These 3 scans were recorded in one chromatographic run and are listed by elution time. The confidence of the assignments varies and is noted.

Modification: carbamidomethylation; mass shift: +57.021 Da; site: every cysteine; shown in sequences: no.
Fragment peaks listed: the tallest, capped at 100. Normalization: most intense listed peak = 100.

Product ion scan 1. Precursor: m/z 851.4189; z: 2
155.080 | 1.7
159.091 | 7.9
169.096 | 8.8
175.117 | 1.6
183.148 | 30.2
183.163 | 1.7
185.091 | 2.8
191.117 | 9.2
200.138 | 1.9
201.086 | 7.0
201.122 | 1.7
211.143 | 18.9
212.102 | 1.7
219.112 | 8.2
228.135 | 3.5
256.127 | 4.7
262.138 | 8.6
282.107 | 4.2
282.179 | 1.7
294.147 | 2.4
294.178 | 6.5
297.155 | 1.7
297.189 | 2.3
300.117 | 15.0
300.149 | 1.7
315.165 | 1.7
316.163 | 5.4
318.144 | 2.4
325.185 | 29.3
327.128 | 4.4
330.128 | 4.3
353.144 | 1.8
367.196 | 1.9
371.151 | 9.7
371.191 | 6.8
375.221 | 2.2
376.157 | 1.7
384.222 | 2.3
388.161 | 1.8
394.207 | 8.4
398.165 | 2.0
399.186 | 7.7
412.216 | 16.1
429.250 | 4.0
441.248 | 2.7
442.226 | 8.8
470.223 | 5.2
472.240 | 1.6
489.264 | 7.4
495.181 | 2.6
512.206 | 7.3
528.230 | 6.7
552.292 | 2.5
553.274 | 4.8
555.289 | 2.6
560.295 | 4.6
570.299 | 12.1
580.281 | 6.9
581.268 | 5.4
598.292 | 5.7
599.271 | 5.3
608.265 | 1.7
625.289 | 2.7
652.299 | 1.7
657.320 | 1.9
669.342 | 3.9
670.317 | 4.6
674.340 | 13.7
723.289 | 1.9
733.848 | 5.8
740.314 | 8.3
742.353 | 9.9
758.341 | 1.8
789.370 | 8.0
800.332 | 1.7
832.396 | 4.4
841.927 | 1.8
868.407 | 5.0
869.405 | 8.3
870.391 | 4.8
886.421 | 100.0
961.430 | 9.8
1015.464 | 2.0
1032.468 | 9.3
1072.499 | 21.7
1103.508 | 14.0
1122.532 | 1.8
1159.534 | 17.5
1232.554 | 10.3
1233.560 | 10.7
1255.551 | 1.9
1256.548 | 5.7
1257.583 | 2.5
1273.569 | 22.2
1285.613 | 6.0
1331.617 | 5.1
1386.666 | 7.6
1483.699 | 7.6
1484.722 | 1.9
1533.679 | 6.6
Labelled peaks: -
Rank 1: no reliable match

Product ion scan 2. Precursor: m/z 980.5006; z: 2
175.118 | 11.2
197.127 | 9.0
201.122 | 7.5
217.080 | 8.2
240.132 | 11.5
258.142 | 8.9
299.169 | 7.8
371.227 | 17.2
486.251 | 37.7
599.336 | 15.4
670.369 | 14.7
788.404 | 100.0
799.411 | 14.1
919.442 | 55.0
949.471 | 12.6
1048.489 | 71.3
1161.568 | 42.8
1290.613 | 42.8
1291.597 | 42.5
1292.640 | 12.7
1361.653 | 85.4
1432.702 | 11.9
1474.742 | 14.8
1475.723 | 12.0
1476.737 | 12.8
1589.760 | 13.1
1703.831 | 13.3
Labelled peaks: 175.118: y1; 240.132: b2-H2O; 258.142: b2; 371.227: b3; 486.251: b4; 599.336: b5; 670.369: b6; 788.404: y7; 799.411: b7; 919.442: y8; 1161.568: y10; 1290.613: y11; 1361.653: y12; 1474.742: y13; 1589.760: y14
Rank 1: KELDIAEVE[+14.0157]MPGLMNTR
Confidence: speculative, 35%

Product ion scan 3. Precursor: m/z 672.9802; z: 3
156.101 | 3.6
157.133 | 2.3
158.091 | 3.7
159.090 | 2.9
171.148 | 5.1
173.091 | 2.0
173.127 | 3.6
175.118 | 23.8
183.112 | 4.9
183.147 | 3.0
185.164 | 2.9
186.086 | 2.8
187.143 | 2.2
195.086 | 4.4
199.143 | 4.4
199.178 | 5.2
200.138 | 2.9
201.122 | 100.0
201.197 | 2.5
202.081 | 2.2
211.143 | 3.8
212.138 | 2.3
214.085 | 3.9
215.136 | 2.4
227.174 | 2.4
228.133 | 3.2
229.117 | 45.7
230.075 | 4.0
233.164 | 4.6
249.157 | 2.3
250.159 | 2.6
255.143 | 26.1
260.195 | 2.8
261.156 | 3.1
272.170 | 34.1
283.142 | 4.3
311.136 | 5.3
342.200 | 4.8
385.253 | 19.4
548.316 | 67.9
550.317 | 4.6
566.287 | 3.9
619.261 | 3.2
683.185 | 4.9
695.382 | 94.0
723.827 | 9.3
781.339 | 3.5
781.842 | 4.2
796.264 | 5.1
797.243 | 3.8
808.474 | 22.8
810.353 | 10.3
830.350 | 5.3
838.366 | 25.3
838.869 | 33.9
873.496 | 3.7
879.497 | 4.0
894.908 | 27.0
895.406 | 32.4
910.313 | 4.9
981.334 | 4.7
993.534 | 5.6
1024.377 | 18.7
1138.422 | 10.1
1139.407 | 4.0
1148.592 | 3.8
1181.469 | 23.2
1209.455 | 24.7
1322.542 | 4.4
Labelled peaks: 158.091: y1-NH3; 175.118: y1; 183.147: int(IP-CO); 186.086: int(NA); 199.178: int(IL-CO); 200.138: int(LN-CO); 201.122: a2; 202.081: int(SN); 211.143: int(IP); 227.174: int(IL); 228.133: int(LN); 229.117: b2; 230.075: int(ND); 233.164: int(LF-CO); 255.143: y2-NH3; 261.156: int(LF); 272.170: y2; 283.142: int(FY-CO); 311.136: int(FY); 342.200: b3; 385.253: y3; 548.316: y4; 695.382: y5; 723.827: y12²⁺; 781.339: y13²⁺; 781.842: y13²⁺ 13C; 808.474: y6; 838.366: y14²⁺; 838.869: y14²⁺ 13C; 879.497: y7; 894.908: y15²⁺; 895.406: y15²⁺ 13C; 993.534: y8; 1024.377: b9; 1138.422: b10; 1209.455: b11; 1322.542: b12
Rank 1: DILNDDSNDNALFYIPR plus a sodium ion in place of a proton (+21.982 Da), site not determined
Confidence: good, 90%

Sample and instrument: Cleaved with trypsin. MS used: Q Exactive.